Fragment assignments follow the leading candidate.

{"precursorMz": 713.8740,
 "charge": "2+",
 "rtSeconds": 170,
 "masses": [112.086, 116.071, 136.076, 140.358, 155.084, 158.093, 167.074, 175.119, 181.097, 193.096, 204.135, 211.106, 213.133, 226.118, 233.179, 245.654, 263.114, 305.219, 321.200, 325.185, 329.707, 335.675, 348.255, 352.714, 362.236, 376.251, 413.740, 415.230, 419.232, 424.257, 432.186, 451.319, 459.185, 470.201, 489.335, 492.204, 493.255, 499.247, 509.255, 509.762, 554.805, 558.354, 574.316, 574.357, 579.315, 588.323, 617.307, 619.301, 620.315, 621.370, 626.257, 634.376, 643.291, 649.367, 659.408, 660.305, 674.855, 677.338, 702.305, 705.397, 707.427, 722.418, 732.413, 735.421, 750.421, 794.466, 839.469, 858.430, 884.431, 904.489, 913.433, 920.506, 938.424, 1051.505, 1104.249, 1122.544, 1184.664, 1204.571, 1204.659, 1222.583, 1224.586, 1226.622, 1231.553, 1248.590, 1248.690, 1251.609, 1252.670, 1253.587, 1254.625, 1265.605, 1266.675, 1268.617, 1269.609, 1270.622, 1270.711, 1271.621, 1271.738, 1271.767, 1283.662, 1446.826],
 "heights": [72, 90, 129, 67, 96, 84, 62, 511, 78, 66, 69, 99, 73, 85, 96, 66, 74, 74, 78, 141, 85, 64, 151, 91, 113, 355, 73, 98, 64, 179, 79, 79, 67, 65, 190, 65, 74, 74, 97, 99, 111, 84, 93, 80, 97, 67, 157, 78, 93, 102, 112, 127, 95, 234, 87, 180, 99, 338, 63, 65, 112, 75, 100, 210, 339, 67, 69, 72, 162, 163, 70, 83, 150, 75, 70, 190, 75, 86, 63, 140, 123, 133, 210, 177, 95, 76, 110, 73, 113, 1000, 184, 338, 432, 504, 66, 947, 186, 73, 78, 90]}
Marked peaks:
112.086 → Imm-R-NH3
136.076 → Imm-Y
158.093 → y1-NH3
175.119 → y1
348.255 → a1
376.251 → b1
432.186 → int. PGYN
489.335 → b2
621.370 → a3
649.367 → b3
660.305 → y6-NH3
677.338 → y6
722.418 → a4
732.413 → b4-H2O
750.421 → b4
904.489 → b6
938.424 → y8
1051.505 → y9
Suggested sequence: [TMTpro]-ALC[Carbamidomethyl]TPGYNAR (very high)
Modifications: a TMTpro tag on the N-terminus and carbamidomethylation on C3
Elemental formula: C55[13C]7H100N16[15N]2O18S
Error: -1.7 ppm
Share of listed intensity explained: 24%
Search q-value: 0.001
Protein: Protein HGH1 homolog (HGH1, Q9BTY7)
Residues: 161-170
Species: Homo sapiens

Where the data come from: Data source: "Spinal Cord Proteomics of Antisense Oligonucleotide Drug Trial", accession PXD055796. Material from Homo sapiens was analysed. Conditions of this sample: run type: fraction series; material: spinal cord tissue; extract: high-pH reversed-phase peptide fraction; fraction: 86. Protease for the digest: trypsin. Note that the data were acquired on Orbitrap Astral with HCD fragmentation.